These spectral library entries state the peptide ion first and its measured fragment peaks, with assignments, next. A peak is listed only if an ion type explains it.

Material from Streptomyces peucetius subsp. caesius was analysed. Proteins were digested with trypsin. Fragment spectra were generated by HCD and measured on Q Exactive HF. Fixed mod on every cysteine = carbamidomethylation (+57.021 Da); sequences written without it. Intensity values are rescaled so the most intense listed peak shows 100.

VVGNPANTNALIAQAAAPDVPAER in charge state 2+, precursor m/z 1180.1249
169.097	6	int(PA)
171.149	11	a2
175.119	17	y1
199.144	12	b2
256.166	4	b3
268.166	3	int(VPA)
271.140	6	int(VGN)
283.140	16	int(NPA)
370.206	6	b4
375.199	4	y3
384.190	6	int(PANT)
450.235	5	b5-NH3
455.226	7	y4-NH3
472.252	81	y4
498.232	7	int(PANTN)
521.271	7	b6-NH3
538.300	4	b6
569.268	13	int(PANTNA)
571.320	100	y5
635.317	4	b7-NH3
686.346	4	y6
736.365	7	b8-NH3
753.391	4	b8
766.378	5	y7-NH3
783.399	94	y7
850.408	4	b9-NH3
854.438	33	y8
921.440	8	b10-NH3
925.473	32	y9
938.469	5	b10
996.511	32	y10
1034.522	5	b11-NH3
1051.553	4	b11
1107.543	8	y11-NH3
1124.568	23	y11
1147.613	4	b12-NH3
1195.608	79	y12
1308.692	38	y13
1421.771	26	y14
1492.819	16	y15
1606.855	16	y16
1707.904	15	y17
1990.026	8	y20
Conf.: 0.99